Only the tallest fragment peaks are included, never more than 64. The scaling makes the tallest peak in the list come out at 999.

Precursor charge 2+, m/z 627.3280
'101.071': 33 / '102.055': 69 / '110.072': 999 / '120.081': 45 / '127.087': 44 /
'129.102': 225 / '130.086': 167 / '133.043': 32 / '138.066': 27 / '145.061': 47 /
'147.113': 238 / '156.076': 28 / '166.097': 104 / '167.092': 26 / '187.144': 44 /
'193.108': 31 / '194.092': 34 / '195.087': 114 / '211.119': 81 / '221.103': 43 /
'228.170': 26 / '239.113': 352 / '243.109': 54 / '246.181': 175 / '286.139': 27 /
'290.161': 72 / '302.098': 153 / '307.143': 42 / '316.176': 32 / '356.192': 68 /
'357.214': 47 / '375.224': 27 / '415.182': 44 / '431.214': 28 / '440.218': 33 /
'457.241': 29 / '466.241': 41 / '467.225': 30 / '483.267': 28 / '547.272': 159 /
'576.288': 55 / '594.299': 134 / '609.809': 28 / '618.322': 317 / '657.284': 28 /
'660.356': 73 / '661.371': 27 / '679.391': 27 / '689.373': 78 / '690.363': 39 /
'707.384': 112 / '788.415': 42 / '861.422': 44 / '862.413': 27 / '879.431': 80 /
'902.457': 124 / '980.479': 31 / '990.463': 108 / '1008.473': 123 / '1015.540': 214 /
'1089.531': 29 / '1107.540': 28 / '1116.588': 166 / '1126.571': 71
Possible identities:
1. HTLNQID(+57.02)EVK | 90%
Monoisotopic mass: 1252.6412 Da; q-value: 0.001; From protein: Alpha-2-HS-glycoprotein (AHSG, P02765); Protein's organism: Homo sapiens; Residues the ladder does not order: none
Fragment assignments: immonium H (110.072), b2 (239.113), precursor-H2O++ (618.322), y1 (147.113), y1-H2O (129.102), y8 (1015.540), y2 (246.181), y1-NH3 (130.086), y9 (1116.588), y4 (547.272), int D(+57.02)E (302.098), b5 (594.299), y7 (902.457), b8 (1008.473), b6 (707.384), b8-H2O (990.463), a2 (211.119), b7 (879.431), b6-H2O (689.373), y5 (660.356), immonium E (102.055), int LNQ (356.192), b5-H2O (576.288), int NQ (243.109), y3-H2O (357.214), b7-H2O (861.422), int ID(+57.02)E (415.182), b2-H2O (221.103), y6 (788.415), b4 (466.241), b6-NH3 (690.363), immonium Q (101.071), b7++ (440.218), a8 (980.479), b9-H2O (1089.531), int TLNQ (457.241), b9 (1107.540), b7-H2O++ (431.214), int ID(+57.02) (286.139), y3 (375.224), a6 (679.391), y2-H2O (228.170)

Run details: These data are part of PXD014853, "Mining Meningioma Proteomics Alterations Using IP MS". Taxon: Homo sapiens. The sample: material: brain tumor tissue lysate; treatment: immunoprecipitation with anti-ANXA2 antibody; extract: ANXA2 immunoprecipitate, SDS-PAGE separated. Proteins were cut into peptides with trypsin. Fragmentation was carried out by HCD, with Q Exactive as the instrument.